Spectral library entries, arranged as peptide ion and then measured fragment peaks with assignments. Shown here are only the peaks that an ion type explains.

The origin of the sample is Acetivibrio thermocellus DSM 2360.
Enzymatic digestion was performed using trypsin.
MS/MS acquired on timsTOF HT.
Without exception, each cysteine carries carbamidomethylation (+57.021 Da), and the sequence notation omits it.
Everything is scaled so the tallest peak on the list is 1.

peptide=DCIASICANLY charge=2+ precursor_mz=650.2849
1005.408,0.47 b9
988.391,0.17 b9-NH3
891.364,0.35 b8
822.365,0.24 y7-H2O
642.296,0.61 b6-H2O
641.294,0.43 precursor-H2O 2+
640.274,0.33 y5
623.242,0.36 y5-NH3
547.219,0.70 b5
529.204,0.35 b5-H2O
480.237,0.30 y4
460.183,0.31 b4
389.149,0.68 b3
361.153,0.18 a3
346.118,0.74 CAN internal
345.159,0.18 CIA internal
295.166,0.42 y2
276.066,1.00 b2
Probability correct: 0.99